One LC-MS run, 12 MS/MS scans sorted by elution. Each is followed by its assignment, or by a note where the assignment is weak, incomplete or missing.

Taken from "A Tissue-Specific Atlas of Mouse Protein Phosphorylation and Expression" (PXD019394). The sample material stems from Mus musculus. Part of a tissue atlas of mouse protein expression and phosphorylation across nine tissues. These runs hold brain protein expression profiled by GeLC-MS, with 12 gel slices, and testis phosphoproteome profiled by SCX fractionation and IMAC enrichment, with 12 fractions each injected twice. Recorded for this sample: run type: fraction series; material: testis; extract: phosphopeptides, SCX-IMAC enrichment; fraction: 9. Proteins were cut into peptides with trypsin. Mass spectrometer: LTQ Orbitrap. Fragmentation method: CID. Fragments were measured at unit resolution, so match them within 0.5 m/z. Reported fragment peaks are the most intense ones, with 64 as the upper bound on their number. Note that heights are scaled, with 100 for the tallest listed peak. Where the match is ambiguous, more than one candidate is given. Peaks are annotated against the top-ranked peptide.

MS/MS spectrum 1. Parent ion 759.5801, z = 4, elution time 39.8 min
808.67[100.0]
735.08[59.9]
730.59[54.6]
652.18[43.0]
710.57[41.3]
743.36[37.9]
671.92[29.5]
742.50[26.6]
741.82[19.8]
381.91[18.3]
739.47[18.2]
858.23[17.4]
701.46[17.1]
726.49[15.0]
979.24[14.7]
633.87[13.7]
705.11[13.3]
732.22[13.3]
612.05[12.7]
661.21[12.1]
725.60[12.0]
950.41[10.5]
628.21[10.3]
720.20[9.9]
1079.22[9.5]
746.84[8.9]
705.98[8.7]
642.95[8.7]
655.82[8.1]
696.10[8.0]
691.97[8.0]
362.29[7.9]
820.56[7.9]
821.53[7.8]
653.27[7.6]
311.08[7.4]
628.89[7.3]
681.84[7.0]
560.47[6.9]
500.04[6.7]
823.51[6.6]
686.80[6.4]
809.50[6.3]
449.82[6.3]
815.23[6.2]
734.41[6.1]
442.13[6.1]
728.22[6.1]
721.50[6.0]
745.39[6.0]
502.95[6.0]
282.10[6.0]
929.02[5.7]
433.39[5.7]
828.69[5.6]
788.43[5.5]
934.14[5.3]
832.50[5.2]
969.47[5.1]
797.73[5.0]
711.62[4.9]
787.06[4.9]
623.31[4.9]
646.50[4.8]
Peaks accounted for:
- y8+, 742.50
- y9++, 449.82
- y13++, 671.92
- y15++, 808.67
- y16++, 858.23
- b14++, 710.57
- b13-H3PO4++, 612.05
- b14-H2O++, 701.46
- b15-H3PO4++, 705.11
- precursor-H3PO4++++, 735.08
Proposed peptide: NRMGS(ph)GGSGDGPS(ph)VSWSQQTRPAAAVTGR isolated at M+1
Certainty: less likely
Other possibilities: NRMGSGGS(ph)GDGPS(ph)VSWSQQTRPAAAVTGR isolated at M+1 (less likely); NRMGS(ph)GGS(ph)GDGPSVSWSQQTRPAAAVTGR isolated at M+1 (less likely)

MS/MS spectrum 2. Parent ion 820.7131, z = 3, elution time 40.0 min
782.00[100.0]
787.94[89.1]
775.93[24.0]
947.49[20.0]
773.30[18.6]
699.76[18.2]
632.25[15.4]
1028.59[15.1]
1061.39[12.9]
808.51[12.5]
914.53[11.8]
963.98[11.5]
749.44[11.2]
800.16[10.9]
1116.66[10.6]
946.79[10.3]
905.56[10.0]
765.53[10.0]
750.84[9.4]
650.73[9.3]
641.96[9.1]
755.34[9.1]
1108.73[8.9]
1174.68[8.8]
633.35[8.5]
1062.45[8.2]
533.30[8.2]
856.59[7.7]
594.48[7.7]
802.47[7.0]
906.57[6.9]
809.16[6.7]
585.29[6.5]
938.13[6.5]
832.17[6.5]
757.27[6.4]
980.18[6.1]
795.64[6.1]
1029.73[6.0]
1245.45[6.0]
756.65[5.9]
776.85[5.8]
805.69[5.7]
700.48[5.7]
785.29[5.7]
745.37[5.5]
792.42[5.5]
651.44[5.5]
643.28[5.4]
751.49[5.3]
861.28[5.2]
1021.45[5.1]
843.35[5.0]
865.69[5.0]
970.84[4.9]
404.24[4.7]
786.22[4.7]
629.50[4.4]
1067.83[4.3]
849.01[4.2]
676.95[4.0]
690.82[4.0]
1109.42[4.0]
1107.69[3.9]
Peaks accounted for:
- y3+, 404.24
- y4+, 533.30
- y5+, 632.25
- y6+, 745.37
- y8+, 947.49
- y9+, 1061.39
- y10+, 1174.68
- y14++, 750.84
- y17++, 946.79
- y20++, 1116.66
- b7+, 792.42
- b13++, 699.76
- b17++, 914.53
- b18++, 963.98
- b19++, 1028.59
- b20++, 1108.73
- b8-H3PO4+, 861.28
- b12-H3PO4++, 594.48
- b15-H3PO4++, 765.53
- b16-H3PO4++, 809.16
- b17-H3PO4++, 865.69
- b17-H2O++, 905.56
- precursor-H3PO4+++, 787.94
- y5+ isotope, 633.35
- y9+ isotope, 1062.45
Proposed peptide: VKATS(ph)PKS(ph)PSAALNDSLVEC(cam)PK isolated at M+1
Certainty: more likely than not
Other possibilities: VKAT(ph)SPKS(ph)PSAALNDSLVEC(cam)PK isolated at M+1 (less likely)

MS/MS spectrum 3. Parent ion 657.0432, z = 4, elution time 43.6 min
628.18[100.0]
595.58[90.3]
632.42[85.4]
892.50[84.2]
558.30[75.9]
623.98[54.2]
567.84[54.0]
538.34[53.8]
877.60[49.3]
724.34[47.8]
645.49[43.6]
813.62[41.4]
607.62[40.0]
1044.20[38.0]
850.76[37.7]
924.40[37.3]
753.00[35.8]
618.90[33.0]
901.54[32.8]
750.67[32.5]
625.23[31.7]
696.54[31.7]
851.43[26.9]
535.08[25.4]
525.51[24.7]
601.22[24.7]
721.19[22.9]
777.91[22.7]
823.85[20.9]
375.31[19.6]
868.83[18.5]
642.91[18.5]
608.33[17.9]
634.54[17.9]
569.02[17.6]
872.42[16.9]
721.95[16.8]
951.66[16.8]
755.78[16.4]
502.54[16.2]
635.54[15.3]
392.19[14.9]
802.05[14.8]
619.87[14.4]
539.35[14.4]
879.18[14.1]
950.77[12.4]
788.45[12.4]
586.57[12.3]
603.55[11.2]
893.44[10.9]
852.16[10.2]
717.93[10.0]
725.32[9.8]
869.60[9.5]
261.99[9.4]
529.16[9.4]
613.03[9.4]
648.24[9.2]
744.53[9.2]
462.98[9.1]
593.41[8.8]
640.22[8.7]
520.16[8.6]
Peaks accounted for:
- y2+, 261.99
- y3+, 375.31
- y4+, 538.34
- y6+, 724.34
- y8+, 924.40
- y15++, 872.42
- b6+, 601.22
- b13++, 753.00
- b15++, 850.76
- b15+++, 567.84
- b16++, 901.54
- b17++, 950.77
- b17+++, 634.54
- b19++, 1044.20
- b19+++, 696.54
- b8-H3PO4++, 392.19
- b15-H3PO4++, 802.05
- precursor-H3PO4++++, 632.42
- y4+ isotope, 539.35
- y6+ isotope, 725.32
Proposed peptide: GNRTDGS(ph)IS(ph)GDRQPVTVADYISR isolated at M+1
Certainty: more likely than not
Other possibilities: GNRT(ph)DGSIS(ph)GDRQPVTVADYISR isolated at M+1 (less likely)

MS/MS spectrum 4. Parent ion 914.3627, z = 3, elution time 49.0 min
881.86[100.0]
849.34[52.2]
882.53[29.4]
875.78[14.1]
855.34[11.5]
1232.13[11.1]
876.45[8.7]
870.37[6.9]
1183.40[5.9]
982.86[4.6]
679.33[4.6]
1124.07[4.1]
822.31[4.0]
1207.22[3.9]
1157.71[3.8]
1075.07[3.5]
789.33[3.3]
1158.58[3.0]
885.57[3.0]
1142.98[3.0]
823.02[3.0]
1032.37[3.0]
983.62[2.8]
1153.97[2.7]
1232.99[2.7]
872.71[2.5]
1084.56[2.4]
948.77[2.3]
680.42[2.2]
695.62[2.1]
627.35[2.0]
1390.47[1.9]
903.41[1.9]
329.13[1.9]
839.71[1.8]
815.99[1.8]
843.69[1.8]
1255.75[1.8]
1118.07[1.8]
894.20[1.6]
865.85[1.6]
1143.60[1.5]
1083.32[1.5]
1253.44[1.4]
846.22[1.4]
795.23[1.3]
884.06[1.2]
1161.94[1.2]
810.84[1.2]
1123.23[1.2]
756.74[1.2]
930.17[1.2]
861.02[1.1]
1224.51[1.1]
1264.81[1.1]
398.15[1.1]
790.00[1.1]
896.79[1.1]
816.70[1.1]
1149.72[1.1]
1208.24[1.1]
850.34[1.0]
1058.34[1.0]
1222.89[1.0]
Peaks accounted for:
- y5+, 679.33
- y18++, 1207.22
- b18++, 1153.97
- b19++, 1232.13
- b11-H3PO4++, 627.35
- b16-H3PO4++, 982.86
- b19-H3PO4++, 1183.40
- b19-H3PO4+++, 789.33
- precursor-H3PO4+++, 881.86
- y5+ isotope, 680.42
Proposed peptide: GRDS(ph)PYQSRGS(ph)PHYFS(ph)PFRPY
Certainty: more likely than not
Other possibilities: GRDS(ph)PYQS(ph)RGSPHYFS(ph)PFRPY (less likely)

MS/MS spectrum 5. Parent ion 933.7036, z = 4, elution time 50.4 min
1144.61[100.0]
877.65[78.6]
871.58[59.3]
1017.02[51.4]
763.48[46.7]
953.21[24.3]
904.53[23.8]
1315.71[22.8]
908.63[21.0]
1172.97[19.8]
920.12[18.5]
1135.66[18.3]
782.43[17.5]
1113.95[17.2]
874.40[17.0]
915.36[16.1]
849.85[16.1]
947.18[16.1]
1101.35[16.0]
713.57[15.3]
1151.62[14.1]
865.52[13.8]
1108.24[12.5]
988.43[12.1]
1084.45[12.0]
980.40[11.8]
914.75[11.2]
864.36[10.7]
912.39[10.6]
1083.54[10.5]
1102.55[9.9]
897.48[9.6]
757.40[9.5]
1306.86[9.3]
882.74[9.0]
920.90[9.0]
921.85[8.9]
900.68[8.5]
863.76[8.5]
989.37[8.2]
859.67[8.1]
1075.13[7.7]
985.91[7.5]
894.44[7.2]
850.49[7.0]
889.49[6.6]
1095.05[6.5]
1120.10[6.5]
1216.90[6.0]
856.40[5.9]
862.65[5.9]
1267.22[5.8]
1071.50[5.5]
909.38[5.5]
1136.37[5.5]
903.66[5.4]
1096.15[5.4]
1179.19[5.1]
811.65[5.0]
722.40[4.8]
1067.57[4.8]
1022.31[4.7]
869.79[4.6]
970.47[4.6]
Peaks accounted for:
- y18++, 1017.02
- y19++, 1067.57
- y21++, 1144.61
- y21+++, 763.48
- y22++, 1172.97
- y25++, 1315.71
- y25+++, 877.65
- b8+, 874.40
- b9+, 988.43
- b17++, 849.85
- b8-H2O+, 856.40
- b9-H2O+, 970.47
- b10-H2O+, 1083.54
- b10-NH3+, 1084.45
- b18-H2O++, 889.49
- b7-H2O+ or y21-H2O+++, 757.40
- b9+ isotope, 989.37
Proposed peptide: LFLGDQTVNLPTSGPGTPDSIEGVSQHLS(ph)PESSRK isolated at M+1
Certainty: about even
Other possibilities: LFLGDQTVNLPTSGPGTPDS(ph)IEGVSQHLSPESSRK isolated at M+1 (less likely); LFLGDQTVNLPTSGPGTPDSIEGVS(ph)QHLSPESSRK isolated at M+1 (less likely); LFLGDQTVNLPTSGPGTPDSIEGVSQHLSPESS(ph)RK isolated at M+1 (less likely)

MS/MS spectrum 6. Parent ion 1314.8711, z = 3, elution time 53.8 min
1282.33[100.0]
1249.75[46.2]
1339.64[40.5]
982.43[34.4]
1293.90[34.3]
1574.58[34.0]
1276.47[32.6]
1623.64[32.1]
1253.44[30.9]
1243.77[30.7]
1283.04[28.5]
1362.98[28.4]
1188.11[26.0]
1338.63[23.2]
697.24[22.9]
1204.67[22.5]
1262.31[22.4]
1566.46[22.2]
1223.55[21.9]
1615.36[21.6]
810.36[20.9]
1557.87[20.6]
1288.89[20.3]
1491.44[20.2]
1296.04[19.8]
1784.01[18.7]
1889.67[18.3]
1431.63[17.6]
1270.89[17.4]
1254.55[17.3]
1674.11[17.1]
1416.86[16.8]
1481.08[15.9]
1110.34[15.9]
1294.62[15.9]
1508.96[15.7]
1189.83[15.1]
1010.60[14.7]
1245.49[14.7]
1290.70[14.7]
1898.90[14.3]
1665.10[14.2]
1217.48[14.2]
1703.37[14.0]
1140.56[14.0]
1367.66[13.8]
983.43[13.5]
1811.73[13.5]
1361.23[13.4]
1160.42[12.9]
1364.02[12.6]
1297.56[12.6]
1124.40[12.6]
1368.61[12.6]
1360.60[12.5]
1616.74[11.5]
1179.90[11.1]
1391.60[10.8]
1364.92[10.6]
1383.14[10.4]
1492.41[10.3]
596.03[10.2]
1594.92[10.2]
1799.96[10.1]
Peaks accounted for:
- y6+, 697.24
- y7+, 810.36
- y9+, 982.43
- y10+, 1110.34
- y11+, 1223.55
- y12+, 1338.63
- y21++, 1290.70
- y23++, 1391.60
- b10+, 1160.42
- b13+, 1491.44
- b23++, 1416.86
- b26++, 1566.46
- b28++, 1674.11
- b30++, 1784.01
- b20-H2O++, 1243.77
- b23-H3PO4++, 1367.66
- b24-H3PO4++, 1431.63
- b27-H3PO4++, 1574.58
- b21-H2O++ or b21-NH3++, 1293.90
- b32-NH3++ or b32-H2O++, 1889.67
- precursor-H3PO4+++, 1282.33
- y9+ isotope, 983.43
- b13+ isotope, 1492.41
Proposed peptide: KGELMENDQDAMEYS(ph)S(ph)EEEEVDLQTALTGYQTK isolated at M+1
Certainty: about even
Other possibilities: KGELMEN(deam)DQDAMEY(ph)SS(ph)EEEEVDLQTALTGYQTK (less likely); KGELMENDQDAMEY(ph)S(ph)SEEEEVDLQTALTGYQTK isolated at M+1 (less likely); KGELMENDQDAMEY(ph)SS(ph)EEEEVDLQTALTGYQTK isolated at M+1 (less likely)

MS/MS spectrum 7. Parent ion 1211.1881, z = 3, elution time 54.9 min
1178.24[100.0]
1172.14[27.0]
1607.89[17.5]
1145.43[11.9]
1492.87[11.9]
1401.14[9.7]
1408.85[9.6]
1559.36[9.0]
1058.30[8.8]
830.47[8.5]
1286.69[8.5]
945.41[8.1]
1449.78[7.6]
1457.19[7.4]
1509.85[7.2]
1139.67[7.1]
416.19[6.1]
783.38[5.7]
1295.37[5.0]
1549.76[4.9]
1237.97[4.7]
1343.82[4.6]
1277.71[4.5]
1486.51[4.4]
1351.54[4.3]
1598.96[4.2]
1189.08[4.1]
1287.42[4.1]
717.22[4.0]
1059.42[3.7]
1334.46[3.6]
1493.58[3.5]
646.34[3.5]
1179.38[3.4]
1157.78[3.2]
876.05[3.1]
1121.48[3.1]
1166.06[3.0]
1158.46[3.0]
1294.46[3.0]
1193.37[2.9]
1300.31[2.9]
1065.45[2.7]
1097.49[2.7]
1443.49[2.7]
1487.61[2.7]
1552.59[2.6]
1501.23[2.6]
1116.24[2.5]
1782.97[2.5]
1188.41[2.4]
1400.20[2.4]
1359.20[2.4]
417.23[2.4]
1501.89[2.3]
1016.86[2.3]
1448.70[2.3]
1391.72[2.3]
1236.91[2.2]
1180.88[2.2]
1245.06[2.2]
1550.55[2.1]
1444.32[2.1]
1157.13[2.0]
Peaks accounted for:
- y4+, 416.19
- y8+, 830.47
- y9+, 945.41
- y27++, 1492.87
- b6+, 646.34
- b22++, 1236.91
- b23++, 1286.69
- b26++, 1457.19
- b29++, 1607.89
- y10+ or y20-H3PO4++, 1058.30
- precursor-H3PO4+++, 1178.24
- y4+ isotope, 417.23
Proposed peptide: GKDETDS(ph)PTVHLGLDSDS(ph)ESELVIDLGEDPSGR isolated at M+2
Certainty: less likely
Other possibilities: GKDETDS(ph)PTVHLGLDS(ph)DSESELVIDLGEDPSGR isolated at M+2 (less likely); GKDETDS(ph)PTVHLGLDSDSES(ph)ELVIDLGEDPSGR isolated at M+2 (less likely); GKDETDSPTVHLGLDS(ph)DS(ph)ESELVIDLGEDPSGR isolated at M+2 (less likely)

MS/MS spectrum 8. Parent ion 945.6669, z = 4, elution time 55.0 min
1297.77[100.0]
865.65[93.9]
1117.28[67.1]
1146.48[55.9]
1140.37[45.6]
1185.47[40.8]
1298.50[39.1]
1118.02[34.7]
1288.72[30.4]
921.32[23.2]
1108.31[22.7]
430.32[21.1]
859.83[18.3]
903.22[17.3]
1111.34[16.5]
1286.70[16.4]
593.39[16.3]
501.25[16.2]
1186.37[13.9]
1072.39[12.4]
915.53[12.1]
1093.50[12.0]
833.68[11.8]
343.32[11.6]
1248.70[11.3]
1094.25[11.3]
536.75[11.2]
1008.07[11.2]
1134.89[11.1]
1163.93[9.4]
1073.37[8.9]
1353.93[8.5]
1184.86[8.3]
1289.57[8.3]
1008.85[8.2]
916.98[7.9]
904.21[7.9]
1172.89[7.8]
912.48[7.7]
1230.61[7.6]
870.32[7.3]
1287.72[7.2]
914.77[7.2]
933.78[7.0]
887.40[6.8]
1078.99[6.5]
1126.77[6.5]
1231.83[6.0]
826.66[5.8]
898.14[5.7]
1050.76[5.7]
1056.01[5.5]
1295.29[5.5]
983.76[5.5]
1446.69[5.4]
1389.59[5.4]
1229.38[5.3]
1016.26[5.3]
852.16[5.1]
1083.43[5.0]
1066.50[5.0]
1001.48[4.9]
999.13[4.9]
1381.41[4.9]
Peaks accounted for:
- y3+, 343.32
- y4+, 430.32
- y5+, 501.25
- y9+, 887.40
- y19++, 1008.07
- y24++, 1297.77
- y24+++, 865.65
- y25++, 1353.93
- y25+++, 903.22
- y26++, 1389.59
- b7+, 870.32
- b9+, 1072.39
- b9++, 536.75
- b10+, 1185.47
- b10++, 593.39
- b18++, 1066.50
- b22++, 1295.29
- b29+++, 1093.50
- y19-H2O++, 999.13
- y24-H3PO4++, 1248.70
- y24-H2O++, 1288.72
- b19++ or b30+++, 1117.28
- b9+ isotope, 1073.37
- b10+ isotope, 1186.37
Proposed peptide: HNLFEDNMALPSES(ph)VSS(ph)LTDLKTAMGSNQASPAR isolated at M+1
Certainty: less likely
Other possibilities: HNLFEDNMALPSES(ph)VSSLTDLKTAMGS(ph)NQASPAR isolated at M+1 (less likely); HNLFEDNMALPSES(ph)VSSLTDLKT(ph)AMGSNQASPAR isolated at M+1 (less likely); HNLFEDNMALPS(ph)ESVSS(ph)LTDLKTAMGSNQASPAR isolated at M+1 (less likely)

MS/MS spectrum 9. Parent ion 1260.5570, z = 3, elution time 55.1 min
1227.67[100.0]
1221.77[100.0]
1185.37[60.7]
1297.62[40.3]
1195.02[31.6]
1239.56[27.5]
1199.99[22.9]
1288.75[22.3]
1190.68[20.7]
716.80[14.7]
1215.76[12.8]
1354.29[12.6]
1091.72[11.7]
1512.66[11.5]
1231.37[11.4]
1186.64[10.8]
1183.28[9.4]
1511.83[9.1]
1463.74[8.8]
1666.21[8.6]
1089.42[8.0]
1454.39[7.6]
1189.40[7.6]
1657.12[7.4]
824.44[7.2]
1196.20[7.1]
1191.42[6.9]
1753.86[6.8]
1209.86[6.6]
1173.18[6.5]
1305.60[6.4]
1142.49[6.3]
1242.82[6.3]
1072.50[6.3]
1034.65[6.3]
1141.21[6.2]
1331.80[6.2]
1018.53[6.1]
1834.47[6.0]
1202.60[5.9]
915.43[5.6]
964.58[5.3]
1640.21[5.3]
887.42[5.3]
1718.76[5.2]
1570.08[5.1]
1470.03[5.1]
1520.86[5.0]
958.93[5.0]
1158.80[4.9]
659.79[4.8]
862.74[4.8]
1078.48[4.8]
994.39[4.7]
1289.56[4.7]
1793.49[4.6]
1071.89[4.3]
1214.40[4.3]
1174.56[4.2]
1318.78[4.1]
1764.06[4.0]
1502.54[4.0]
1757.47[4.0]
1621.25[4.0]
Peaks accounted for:
- y9+, 887.42
- y10+, 1018.53
- y11+, 1089.42
- y12+, 1190.68
- y13+, 1318.78
- y13++, 659.79
- y14++, 716.80
- y21++, 1141.21
- y24++, 1297.62
- y25++, 1354.29
- y28++, 1512.66
- b10+, 1185.37
- b20++, 1174.56
- b21++, 1231.37
- y23-H3PO4++, 1199.99
- y24-H2O++, 1288.75
- y29-H3PO4++, 1520.86
- b21-H2O++, 1221.77
- b30-H2O++, 1666.21
- precursor-H3PO4+++, 1227.67
Proposed peptide: HNLFEDNMALPSES(ph)VSS(ph)LTDLKTAMGSNQASPAR isolated at M+1
Certainty: about even
Other possibilities: HNLFEDNMALPS(ph)ESVSS(ph)LTDLKTAMGSNQASPAR isolated at M+1 (less likely); HNLFEDNMALPSES(ph)VS(ph)SLTDLKTAMGSNQASPAR isolated at M+1 (less likely); HNLFEDNMALPSESVS(ph)S(ph)LTDLKTAMGSNQASPAR isolated at M+1 (less likely)

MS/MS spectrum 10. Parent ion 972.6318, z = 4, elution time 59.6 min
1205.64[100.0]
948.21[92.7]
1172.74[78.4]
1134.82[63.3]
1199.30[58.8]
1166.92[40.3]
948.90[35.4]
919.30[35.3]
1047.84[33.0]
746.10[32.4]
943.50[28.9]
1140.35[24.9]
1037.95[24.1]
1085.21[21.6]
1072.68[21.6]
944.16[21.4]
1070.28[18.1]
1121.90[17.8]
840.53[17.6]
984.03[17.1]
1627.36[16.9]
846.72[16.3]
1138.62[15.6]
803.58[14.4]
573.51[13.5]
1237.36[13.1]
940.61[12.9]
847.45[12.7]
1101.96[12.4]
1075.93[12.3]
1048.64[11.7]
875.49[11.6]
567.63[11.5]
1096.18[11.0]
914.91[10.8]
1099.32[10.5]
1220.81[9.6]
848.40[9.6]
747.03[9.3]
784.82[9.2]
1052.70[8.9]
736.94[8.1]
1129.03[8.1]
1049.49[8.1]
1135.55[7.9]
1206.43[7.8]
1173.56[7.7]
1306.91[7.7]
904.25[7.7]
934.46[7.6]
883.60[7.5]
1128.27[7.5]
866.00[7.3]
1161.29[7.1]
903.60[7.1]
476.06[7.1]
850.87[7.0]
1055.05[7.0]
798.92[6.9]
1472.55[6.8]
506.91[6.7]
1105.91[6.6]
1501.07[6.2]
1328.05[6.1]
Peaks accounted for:
- y8+, 847.45
- y9+, 904.25
- y11++, 573.51
- y14++, 746.10
- y15++, 803.58
- y16++, 846.72
- y17++, 903.60
- y19++, 1047.84
- y20++, 1121.90
- y29+++, 1140.35
- b7+, 944.16
- b18++, 1199.30
- b12-H2O+, 1627.36
- precursor-H3PO4++++, 948.21
Proposed peptide: S(ph)WDSWSDS(ph)EEEFFEC(cam)LSDTEDLKGNGQESGKK isolated at M+1
Certainty: less likely
Other possibilities: SWDSWS(ph)DS(ph)EEEFFEC(cam)LSDTEDLKGNGQESGKK isolated at M+1 (less likely); SWDS(ph)WSDS(ph)EEEFFEC(cam)LSDTEDLKGNGQESGKK isolated at M+1 (less likely); S(ph)WDS(ph)WSDSEEEFFEC(cam)LSDTEDLKGNGQESGKK isolated at M+1 (less likely)

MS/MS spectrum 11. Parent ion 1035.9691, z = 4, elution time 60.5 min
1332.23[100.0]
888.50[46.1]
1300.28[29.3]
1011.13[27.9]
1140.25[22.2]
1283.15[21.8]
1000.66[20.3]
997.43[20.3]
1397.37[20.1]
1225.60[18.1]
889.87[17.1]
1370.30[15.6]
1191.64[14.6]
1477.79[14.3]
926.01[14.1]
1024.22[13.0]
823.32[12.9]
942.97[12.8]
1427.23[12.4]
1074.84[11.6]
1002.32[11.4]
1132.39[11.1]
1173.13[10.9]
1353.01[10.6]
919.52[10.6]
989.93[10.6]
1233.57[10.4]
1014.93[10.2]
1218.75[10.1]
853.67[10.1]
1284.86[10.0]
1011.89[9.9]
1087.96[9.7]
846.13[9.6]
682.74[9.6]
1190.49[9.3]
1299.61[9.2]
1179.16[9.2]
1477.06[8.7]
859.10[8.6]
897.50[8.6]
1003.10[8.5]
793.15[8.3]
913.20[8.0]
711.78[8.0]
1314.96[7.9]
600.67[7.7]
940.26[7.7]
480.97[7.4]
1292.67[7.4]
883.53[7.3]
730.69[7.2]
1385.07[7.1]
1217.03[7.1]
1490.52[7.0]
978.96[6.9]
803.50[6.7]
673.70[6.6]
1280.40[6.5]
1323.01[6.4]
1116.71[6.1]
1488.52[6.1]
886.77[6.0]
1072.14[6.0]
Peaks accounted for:
- y14++, 846.13
- y21++, 1191.64
- y24++, 1332.23
- y24+++, 888.50
- y33+++, 1233.57
- b13+, 1477.79
- b18++, 997.43
- b23++, 1225.60
- y8-NH3+, 1002.32
- y18-H3PO4++, 989.93
- y24-H2O++, 1323.01
- b22-H2O++, 1173.13
- a7+, 803.50
Proposed peptide: KDQAQFLADEEAMPALFSALSVSSTERTPPS(ph)SS(ph)EQPK isolated at M+1
Certainty: less likely
Other possibilities: KDQAQFLADEEAMPALFSALSVSSTERTPPS(ph)S(ph)SEQPK isolated at M+1 (less likely); KDQAQFLADEEAMPALFSALSVSSTERT(ph)PPSSS(ph)EQPK isolated at M+1 (less likely); KDQAQFLADEEAMPALFSALSVSSTERTPPSS(ph)S(ph)EQPK isolated at M+1 (less likely)

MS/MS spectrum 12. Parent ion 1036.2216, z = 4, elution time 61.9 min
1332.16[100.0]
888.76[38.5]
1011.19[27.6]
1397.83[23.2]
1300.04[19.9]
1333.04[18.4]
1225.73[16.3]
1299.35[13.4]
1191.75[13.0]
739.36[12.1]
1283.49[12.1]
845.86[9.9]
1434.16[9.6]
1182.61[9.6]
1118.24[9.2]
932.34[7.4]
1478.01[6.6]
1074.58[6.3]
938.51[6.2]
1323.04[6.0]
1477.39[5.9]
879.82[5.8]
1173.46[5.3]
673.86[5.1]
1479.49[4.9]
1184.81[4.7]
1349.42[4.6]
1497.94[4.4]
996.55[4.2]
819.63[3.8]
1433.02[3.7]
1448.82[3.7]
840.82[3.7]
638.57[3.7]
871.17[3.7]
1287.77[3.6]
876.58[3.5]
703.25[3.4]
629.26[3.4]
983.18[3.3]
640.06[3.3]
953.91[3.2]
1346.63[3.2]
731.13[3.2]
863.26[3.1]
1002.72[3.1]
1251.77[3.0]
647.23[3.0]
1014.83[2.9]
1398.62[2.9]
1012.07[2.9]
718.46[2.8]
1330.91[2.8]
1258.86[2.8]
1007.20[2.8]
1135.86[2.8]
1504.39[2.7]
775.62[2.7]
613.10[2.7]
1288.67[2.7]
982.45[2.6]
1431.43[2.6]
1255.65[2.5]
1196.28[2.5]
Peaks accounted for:
- y14++, 845.86
- y20++, 1118.24
- y21++, 1191.75
- y24+++, 888.76
- y25++, 1397.83
- b6+, 718.46
- b12+, 1346.63
- b13++, 739.36
- b23++, 1225.73
- y9-H3PO4+, 938.51
- y27-H3PO4++, 1448.82
- y23++ or y24-H3PO4++, 1283.49
- y35+++ or b35+++, 1300.04
- y24++ or b36+++, 1332.16
- precursor-H3PO4++++, 1011.19
Proposed peptide: KDQAQFLADEEAMPALFSALSVSSTERT(ph)PPSSS(ph)EQPK isolated at M+2
Certainty: less likely
Other possibilities: KDQAQFLADEEAMPALFSALSVSSTERT(ph)PPSS(ph)SEQPK isolated at M+2 (less likely); KDQAQFLADEEAMPALFSALSVSS(ph)TERTPPSSS(ph)EQPK isolated at M+2 (less likely); KDQAQFLADEEAMPALFSALSVSS(ph)TERT(ph)PPSSSEQPK isolated at M+2 (less likely)